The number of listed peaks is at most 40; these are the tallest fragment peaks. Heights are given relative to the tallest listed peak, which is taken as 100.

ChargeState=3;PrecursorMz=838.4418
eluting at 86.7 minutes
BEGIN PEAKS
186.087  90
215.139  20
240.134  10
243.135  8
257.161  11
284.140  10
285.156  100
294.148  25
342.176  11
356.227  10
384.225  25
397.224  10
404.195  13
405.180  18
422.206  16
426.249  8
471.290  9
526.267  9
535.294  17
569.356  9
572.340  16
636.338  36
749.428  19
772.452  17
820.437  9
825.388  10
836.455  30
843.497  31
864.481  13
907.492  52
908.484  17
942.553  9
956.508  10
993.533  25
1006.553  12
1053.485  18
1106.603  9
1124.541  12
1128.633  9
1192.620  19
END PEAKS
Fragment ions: y2 (294.148), y3 (422.206), y4 (535.294), y5 (636.338), y6 (749.428), y7 (836.455), y8 (907.492), y9 (1006.553), y11 (1192.620), b2 (186.087), b3 (285.156), b4 (384.225), y3-H2O (404.195), y3-NH3 (405.180), y4-CH4SO (471.290), y5-CH4SO (572.340), y7-CH4SO (772.452), y8-CH4SO (843.497), y11-CH4SO (1128.633), b8-NH3 (820.437), a3 (257.161), a4 (356.227), int. IT (215.139), int. IE (243.135), int. PW (284.140), int. PWI (397.224), int. PWIE (526.267)
Possible sequences:
1. ANVVGPWIENQLDAVASITIQM(+15.99)K - near certain
Modifications: oxidation on M22
Matched intensity: 80%
Backbone bonds with an ion: 12 of 22
Protein: F-actin cross-linking protein (DPMN_090261, A0A9D4KXE1)
Protein positions: 637-659
Precursor neutral mass: 2512.304 Da
Order not shown by the fragments: A1-N2, G5-L12, D13-A14, M22-K23

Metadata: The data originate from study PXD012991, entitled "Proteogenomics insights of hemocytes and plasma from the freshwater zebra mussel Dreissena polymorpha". The sample was taken from Dreissena polymorpha. Digestion: trypsin. Mass spectrometer: Q Exactive.